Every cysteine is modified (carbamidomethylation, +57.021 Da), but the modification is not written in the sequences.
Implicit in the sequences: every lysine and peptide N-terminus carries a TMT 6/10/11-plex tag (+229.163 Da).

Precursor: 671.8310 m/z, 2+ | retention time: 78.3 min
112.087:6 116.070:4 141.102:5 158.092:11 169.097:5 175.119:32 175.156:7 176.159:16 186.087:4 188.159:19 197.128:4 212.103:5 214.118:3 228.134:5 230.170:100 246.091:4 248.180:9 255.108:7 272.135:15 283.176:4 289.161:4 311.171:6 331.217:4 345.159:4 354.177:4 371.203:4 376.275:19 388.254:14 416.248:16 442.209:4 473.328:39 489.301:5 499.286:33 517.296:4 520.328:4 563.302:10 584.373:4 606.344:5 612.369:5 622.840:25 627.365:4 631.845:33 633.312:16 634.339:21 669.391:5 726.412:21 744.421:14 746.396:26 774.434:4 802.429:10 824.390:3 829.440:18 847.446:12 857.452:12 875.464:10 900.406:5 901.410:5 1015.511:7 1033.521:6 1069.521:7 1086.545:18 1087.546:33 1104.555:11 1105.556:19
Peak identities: 175.119 is y1+, 289.161 is y2+, 633.312 is y6+, 746.396 is y7+, 416.248 is b1+, 824.390 is b5+, 158.092 is y1-NH3+, 272.135 is y2-NH3+, 371.203 is y3-NH3+, 829.440 is y8-H3PO4+, 499.286 is b2-H3PO4+, 612.369 is b3-H3PO4+, 669.391 is b4-H3PO4+, 726.412 is b5-H3PO4+, 857.452 is b6-H3PO4+, 388.254 is a1+, 622.840 is precursor-H3PO4++, 228.134 is internal LGG, 246.091 is internal GGM, 345.159 is internal MVN, 112.087 is Imm-R-NH3, 230.170 is intact tag
Match: WT[+79.9663]LGGMVNR
How sure: high
Mods: phosphorylation on T2
Chemical formula: C53[13C]4H93N15[15N]O17PS
Theoretical neutral mass: 1341.6467 Da
Bonds covered: 6 of 8
Protein: SH3 and PX domain-containing protein 2A (SH3PXD2A, Q5TCZ1)
Location: 255-263
Taxon: Homo sapiens
Neutral mass: 1341.647 Da

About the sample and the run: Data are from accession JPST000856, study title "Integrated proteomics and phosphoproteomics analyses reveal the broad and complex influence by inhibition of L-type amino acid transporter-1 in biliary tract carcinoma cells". In terms of species, the sample is from Homo sapiens. Sample conditions: strain: KKU-213; material: biliary tract cancer cells; extract: IMAC phosphopeptide enrichment. Digestion: trypsin. The peptides were measured on Q Exactive.